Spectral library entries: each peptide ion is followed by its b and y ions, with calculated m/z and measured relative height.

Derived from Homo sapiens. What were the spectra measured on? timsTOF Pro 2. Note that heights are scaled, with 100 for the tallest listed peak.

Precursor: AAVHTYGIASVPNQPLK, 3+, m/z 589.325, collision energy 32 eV
Mz=242.150, intensity=15.21, id=b3
Mz=260.197, intensity=13.16, id=y2
Mz=348.706, intensity=33.62, id=y6²⁺
Mz=357.250, intensity=48.54, id=y3
Mz=379.209, intensity=25.44, id=b4
Mz=398.240, intensity=14.62, id=y7²⁺
Mz=480.257, intensity=14.62, id=b5
Mz=485.308, intensity=12.57, id=y4
Mz=486.251, intensity=12.28, id=b10²⁺
Mz=599.351, intensity=26.61, id=y5
Mz=641.333, intensity=10.82, id=b13²⁺
Mz=643.320, intensity=17.54, id=b6
Mz=696.404, intensity=100.00, id=y6
Mz=700.341, intensity=35.08, id=b7
Mz=705.362, intensity=4.09, id=b14²⁺
Mz=795.472, intensity=13.75, id=y7
Mz=810.431, intensity=2.92, id=b16²⁺
Mz=813.425, intensity=18.42, id=b8
Mz=882.504, intensity=13.16, id=y8
Mz=884.462, intensity=12.28, id=b9
Mz=953.541, intensity=16.08, id=y9
Mz=971.495, intensity=2.92, id=b10

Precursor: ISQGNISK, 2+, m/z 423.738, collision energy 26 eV
Mz=234.145, intensity=26.81, id=y2
Mz=329.182, intensity=11.73, id=b3
Mz=347.229, intensity=24.58, id=y3
Mz=461.272, intensity=23.46, id=y4
Mz=500.246, intensity=43.58, id=b5
Mz=518.293, intensity=51.42, id=y5
Mz=646.352, intensity=49.17, id=y6
Mz=700.362, intensity=22.90, id=b7
Mz=733.384, intensity=100.00, id=y7

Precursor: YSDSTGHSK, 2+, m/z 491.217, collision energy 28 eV
Mz=251.103, intensity=95.90, id=b2
Mz=529.273, intensity=100.00, id=y5
Mz=616.305, intensity=48.97, id=y6
Mz=731.332, intensity=46.95, id=y7
Mz=818.364, intensity=20.41, id=y8

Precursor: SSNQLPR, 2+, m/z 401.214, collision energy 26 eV
Mz=272.172, intensity=43.63, id=y2
Mz=289.114, intensity=13.29, id=b3
Mz=385.256, intensity=32.18, id=y3
Mz=417.173, intensity=13.56, id=b4
Mz=513.314, intensity=29.25, id=y4
Mz=530.257, intensity=6.65, id=b5
Mz=627.357, intensity=100.00, id=y5
Mz=714.389, intensity=25.00, id=y6

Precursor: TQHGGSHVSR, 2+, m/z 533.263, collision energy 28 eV
Mz=262.151, intensity=13.51, id=y2
Mz=361.219, intensity=32.42, id=y3
Mz=367.172, intensity=68.90, id=b3
Mz=424.194, intensity=89.21, id=b4
Mz=481.215, intensity=29.74, id=b5
Mz=498.278, intensity=37.84, id=y4
Mz=568.247, intensity=60.79, id=b6
Mz=585.310, intensity=52.69, id=y5
Mz=642.332, intensity=37.84, id=y6
Mz=699.353, intensity=100.00, id=y7
Mz=705.306, intensity=16.21, id=b7
Mz=836.412, intensity=85.16, id=y8
Mz=891.407, intensity=31.08, id=b9

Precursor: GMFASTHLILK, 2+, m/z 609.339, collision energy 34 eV
Mz=260.197, intensity=100.00, id=y2
Mz=336.138, intensity=43.85, id=b3
Mz=373.281, intensity=63.13, id=y3
Mz=407.175, intensity=77.20, id=b4
Mz=486.365, intensity=61.43, id=y4
Mz=623.424, intensity=42.11, id=y5
Mz=724.472, intensity=19.30, id=y6
Mz=811.504, intensity=100.00, id=y7
Mz=845.397, intensity=17.54, id=b8
Mz=882.541, intensity=61.43, id=y8
Mz=1029.609, intensity=85.99, id=y9
Mz=1071.566, intensity=17.54, id=b10

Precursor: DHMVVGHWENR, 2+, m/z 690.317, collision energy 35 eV
Mz=253.093, intensity=74.66, id=b2
Mz=289.162, intensity=73.24, id=y2
Mz=384.134, intensity=100.00, id=b3
Mz=418.204, intensity=61.96, id=y3
Mz=483.202, intensity=53.52, id=b4
Mz=582.270, intensity=28.17, id=b5
Mz=604.284, intensity=36.62, id=y4
Mz=639.292, intensity=35.21, id=b6
Mz=741.343, intensity=29.57, id=y5
Mz=776.351, intensity=29.57, id=b7
Mz=798.364, intensity=78.86, id=y6
Mz=897.433, intensity=74.66, id=y7
Mz=996.501, intensity=49.29, id=y8
Mz=1127.542, intensity=18.31, id=y9

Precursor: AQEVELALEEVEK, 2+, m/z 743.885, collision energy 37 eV
Mz=276.155, intensity=30.37, id=y2
Mz=329.146, intensity=87.35, id=b3
Mz=375.224, intensity=44.31, id=y3
Mz=428.214, intensity=100.00, id=b4
Mz=504.266, intensity=34.18, id=y4
Mz=557.257, intensity=58.25, id=b5
Mz=633.309, intensity=53.17, id=y5
Mz=670.341, intensity=55.71, id=b6
Mz=741.378, intensity=40.50, id=b7
Mz=746.393, intensity=12.66, id=y6
Mz=817.430, intensity=29.13, id=y7
Mz=854.462, intensity=54.44, id=b8
Mz=930.514, intensity=65.82, id=y8
Mz=1059.557, intensity=13.93, id=y9
Mz=1158.625, intensity=51.90, id=y10
Mz=1287.668, intensity=30.37, id=y11

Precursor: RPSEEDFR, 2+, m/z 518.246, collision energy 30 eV
Mz=322.187, intensity=100.00, id=y2
Mz=437.214, intensity=12.16, id=y3
Mz=470.236, intensity=4.96, id=b4
Mz=566.257, intensity=11.71, id=y4
Mz=599.278, intensity=2.25, id=b5
Mz=695.299, intensity=10.14, id=y5
Mz=714.305, intensity=28.15, id=b6
Mz=782.332, intensity=2.25, id=y6
Mz=861.374, intensity=5.40, id=b7
Mz=879.384, intensity=6.30, id=y7

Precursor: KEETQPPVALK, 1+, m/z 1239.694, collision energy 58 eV
Mz=260.197, intensity=14.66, id=y2
Mz=387.187, intensity=14.66, id=b3
Mz=527.355, intensity=36.67, id=y5
Mz=616.294, intensity=20.67, id=b5
Mz=624.408, intensity=100.00, id=y6
Mz=713.346, intensity=37.33, id=b6
Mz=752.466, intensity=17.33, id=y7
Mz=853.514, intensity=20.00, id=y8
Mz=909.468, intensity=26.66, id=b8
Mz=980.505, intensity=41.99, id=b9
Mz=982.557, intensity=16.00, id=y9
Mz=1093.589, intensity=39.99, id=b10
Mz=1111.599, intensity=24.00, id=y10

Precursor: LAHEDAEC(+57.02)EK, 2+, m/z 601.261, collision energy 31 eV
Mz=276.155, intensity=34.40, id=y2
Mz=322.187, intensity=98.63, id=b3
Mz=436.186, intensity=40.72, id=y3
Mz=451.230, intensity=52.93, id=b4
Mz=565.229, intensity=46.61, id=y4
Mz=566.257, intensity=24.89, id=b5
Mz=636.266, intensity=47.51, id=y5
Mz=637.294, intensity=23.54, id=b6
Mz=751.293, intensity=100.00, id=y6
Mz=766.337, intensity=29.86, id=b7
Mz=880.335, intensity=88.23, id=y7
Mz=926.367, intensity=13.12, id=b8
Mz=1017.394, intensity=21.72, id=y8
Mz=1055.410, intensity=4.98, id=b9
Mz=1088.431, intensity=4.53, id=y9

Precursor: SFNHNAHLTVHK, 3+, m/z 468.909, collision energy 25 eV
Mz=235.108, intensity=76.81, id=b2
Mz=299.190, intensity=53.61, id=y5²⁺
Mz=484.288, intensity=72.46, id=y4
Mz=486.210, intensity=15.94, id=b4
Mz=511.744, intensity=55.08, id=b9²⁺
Mz=528.789, intensity=85.50, id=y9²⁺
Mz=561.278, intensity=81.15, id=b10²⁺
Mz=585.810, intensity=71.00, id=y10²⁺
Mz=597.372, intensity=71.00, id=y5
Mz=600.253, intensity=33.33, id=b5
Mz=659.344, intensity=100.00, id=y11²⁺
Mz=671.290, intensity=53.61, id=b6
Mz=734.431, intensity=31.88, id=y6
Mz=919.511, intensity=37.67, id=y8

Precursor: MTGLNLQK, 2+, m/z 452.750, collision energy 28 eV
Mz=233.095, intensity=42.99, id=b2
Mz=275.171, intensity=44.85, id=y2
Mz=290.117, intensity=53.27, id=b3
Mz=388.255, intensity=34.57, id=y3
Mz=502.298, intensity=42.99, id=y4
Mz=615.382, intensity=34.57, id=y5
Mz=630.328, intensity=36.45, id=b6
Mz=672.404, intensity=100.00, id=y6
Mz=773.452, intensity=67.29, id=y7